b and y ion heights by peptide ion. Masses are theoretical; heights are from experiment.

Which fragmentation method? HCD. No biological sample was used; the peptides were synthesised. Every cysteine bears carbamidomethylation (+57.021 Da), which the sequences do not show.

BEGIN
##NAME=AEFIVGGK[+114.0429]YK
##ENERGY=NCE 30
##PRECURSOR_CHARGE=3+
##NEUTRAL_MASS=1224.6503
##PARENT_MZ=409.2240
m/z,rel. int.,assignment
147.11,0.31,y1
201.09,0.50,b2
276.66,0.08,y3++
305.17,0.19,y4++
310.18,0.17,y2
333.68,0.05,y5++
348.16,0.55,b3
383.22,0.06,y6++
461.24,0.11,b4
552.31,0.19,y3
609.34,0.32,y4
666.36,1.00,y5
765.43,0.69,y6
878.51,0.08,y7
END

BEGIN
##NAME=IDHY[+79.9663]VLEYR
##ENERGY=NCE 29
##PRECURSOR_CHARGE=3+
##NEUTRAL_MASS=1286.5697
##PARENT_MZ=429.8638
m/z,rel. int.,assignment
175.12,0.34,y1
338.18,1.00,y2
366.18,0.21,b3
467.22,0.90,y3
530.24,0.21,y7++
580.31,0.60,y4
587.75,0.74,y8++
609.21,0.43,b4
679.38,0.16,y5
708.28,0.65,b5
821.36,0.05,b6
922.41,0.28,y6
END

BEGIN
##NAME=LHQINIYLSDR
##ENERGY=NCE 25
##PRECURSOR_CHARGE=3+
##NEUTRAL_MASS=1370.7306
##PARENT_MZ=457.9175
m/z,rel. int.,assignment
175.12,0.09,y1
245.63,0.05,y4++
251.15,0.06,b2
290.15,0.03,y2
303.67,0.13,b5++
327.17,0.07,y5++
360.21,0.04,b6++
377.18,0.50,y3
379.21,0.09,b3
441.75,0.02,b7++
490.26,1.00,y4
492.29,0.07,b4
606.34,0.48,b5
653.33,0.56,y5
719.42,0.50,b6
766.41,0.05,y6
882.48,0.08,b7
END

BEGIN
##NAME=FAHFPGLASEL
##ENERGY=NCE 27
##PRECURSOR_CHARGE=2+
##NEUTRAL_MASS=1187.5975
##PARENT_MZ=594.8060
m/z,rel. int.,assignment
132.10,0.37,y1
261.14,0.20,y2
348.18,0.23,y3
356.17,0.21,b3
385.70,0.11,b7++
419.21,0.07,y4
421.22,0.26,b8++
464.74,0.26,b9++
503.24,0.51,b4
529.26,0.19,b10++
657.31,0.14,b6
686.37,0.11,y7
770.40,0.52,b7
841.44,1.00,b8
928.47,0.57,b9
1057.51,0.53,b10
END

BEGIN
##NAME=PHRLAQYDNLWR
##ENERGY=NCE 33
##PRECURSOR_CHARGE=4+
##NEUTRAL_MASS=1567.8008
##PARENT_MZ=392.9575
m/z,rel. int.,assignment
175.12,0.53,y1
235.12,0.12,b2
237.64,0.01,y3++
252.66,0.02,b4++
288.17,0.14,b5++
294.67,0.02,y4++
352.20,0.44,b6++
361.20,1.00,y2
391.22,0.07,b3
433.74,0.10,b7++
474.28,0.12,y3
491.25,0.23,b8++
504.30,0.02,b4
548.27,0.09,b9++
575.34,0.16,b5
588.33,0.07,y4
703.40,0.20,b6
981.49,0.09,b8
END

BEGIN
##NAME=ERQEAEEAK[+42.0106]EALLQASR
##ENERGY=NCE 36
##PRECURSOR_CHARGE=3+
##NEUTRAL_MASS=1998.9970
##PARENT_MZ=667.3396
m/z,rel. int.,assignment
175.12,0.23,y1
262.15,0.15,y2
286.15,0.08,b2
333.19,0.34,y3
414.21,0.02,b3
461.25,0.59,y4
529.30,0.02,y9++
543.25,0.18,b4
557.26,0.10,b9++
574.33,0.97,y5
614.29,0.17,b5
621.78,0.09,b10++
657.30,0.02,b11++
687.41,0.70,y6
743.33,0.39,b6
758.45,0.94,y7
872.37,0.52,b7
887.49,1.00,y8
913.45,0.02,b16++
943.41,0.46,b8
1057.60,0.22,y9
1113.52,0.20,b9
1128.64,0.08,y10
1242.56,0.11,b10
1313.60,0.10,b11
1426.68,0.05,b12
END